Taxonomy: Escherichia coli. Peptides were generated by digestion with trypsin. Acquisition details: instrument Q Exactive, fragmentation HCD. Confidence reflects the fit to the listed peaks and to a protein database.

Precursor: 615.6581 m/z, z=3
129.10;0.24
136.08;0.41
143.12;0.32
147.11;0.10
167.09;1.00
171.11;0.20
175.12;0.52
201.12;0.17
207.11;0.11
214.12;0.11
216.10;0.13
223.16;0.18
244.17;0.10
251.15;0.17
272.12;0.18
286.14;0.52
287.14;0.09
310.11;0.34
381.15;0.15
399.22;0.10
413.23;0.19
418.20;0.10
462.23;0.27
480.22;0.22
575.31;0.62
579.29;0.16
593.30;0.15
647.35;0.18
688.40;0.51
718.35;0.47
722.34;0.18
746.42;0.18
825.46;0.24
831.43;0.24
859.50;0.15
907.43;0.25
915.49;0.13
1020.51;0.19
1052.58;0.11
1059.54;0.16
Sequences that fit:
1) (+57.02)-HDAVLEAGGLHIIGTER: 0.35
2) H(+57.02)DAVLEAGGLHIIGTER: 0.35
3) HD(+57.02)AVLEAGGLHIIGTER: 0.05
What each peak is under the best match: 143.12 = AV-CO internal, 167.09 = a1, 171.11 = AV internal, 175.12 = y1, 223.16 = LH-CO internal, 251.15 = LH internal, 286.14 = DAV internal, 310.11 = b2, 381.15 = b3, 399.22 = DAVL internal, 413.23 = y7(2+), 462.23 = y4, 480.22 = b4, 575.31 = y5, 579.29 = b11(2+), 593.30 = b5, 688.40 = y6, 722.34 = b6, 825.46 = y7, 907.43 = b9, 1020.51 = b10, 1052.58 = y10